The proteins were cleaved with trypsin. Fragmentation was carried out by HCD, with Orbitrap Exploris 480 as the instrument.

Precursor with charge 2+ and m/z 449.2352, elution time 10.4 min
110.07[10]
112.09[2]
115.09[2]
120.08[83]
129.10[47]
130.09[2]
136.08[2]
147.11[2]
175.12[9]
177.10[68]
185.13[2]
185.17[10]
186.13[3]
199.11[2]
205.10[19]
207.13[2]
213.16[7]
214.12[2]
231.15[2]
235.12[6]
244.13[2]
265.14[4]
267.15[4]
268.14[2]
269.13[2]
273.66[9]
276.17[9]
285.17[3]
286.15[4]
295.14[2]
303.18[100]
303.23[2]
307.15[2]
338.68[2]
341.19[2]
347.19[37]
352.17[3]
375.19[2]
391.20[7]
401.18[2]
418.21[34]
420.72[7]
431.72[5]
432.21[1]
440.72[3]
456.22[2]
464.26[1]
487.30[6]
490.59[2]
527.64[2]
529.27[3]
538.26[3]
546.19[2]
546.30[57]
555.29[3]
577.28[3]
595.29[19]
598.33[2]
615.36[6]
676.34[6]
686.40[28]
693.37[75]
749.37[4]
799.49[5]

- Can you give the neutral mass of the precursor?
  896.456 Da = 2 × (m/z − 1.00728).

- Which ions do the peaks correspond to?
  303.18 (y(2)) | 120.08 (Imm-F) | 693.37 (y(5)) | 177.10 (a(2)) | 546.30 (y(4)) | 347.19 (y(5)²⁺) | 418.21 (y(3)) | 205.10 (b(2)) | 595.29 (b(5)) | 276.17 (internal FK) | 175.12 (y(1)) | 273.66 (y(4)²⁺) | 420.72 (y(6)²⁺) | 391.20 (internal FKD) | 676.34 (y(5)-NH3) | 286.15 (y(2)-NH3) | 267.15 (internal FF-CO) | 265.14 (y(4)-NH3²⁺) | 352.17 (b(3)) | 577.28 (b(5)-H2O) | 529.27 (y(4)-NH3) | 285.17 (y(2)-H2O) | 440.72 (parent-NH3²⁺) | 244.13 (internal KD) | 112.09 (Imm-R-NH3) | 401.18 (y(3)-NH3) | 295.14 (internal FF) | 338.68 (y(5)-NH3²⁺)

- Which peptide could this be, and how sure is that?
  GFFKDQR
Match probability: 0.99
Runners-up: none in contention
Further peaks fit a co-eluting peptide: TKPHVNVGTIGHVDHGK, 4+, precursor 449.75. Ions: 147.11 (y(1)) | 341.19 (y(3)) | 456.22 (y(4)) | 464.26 (b(4)) | 555.29 (y(5)) | 749.37 (y(7))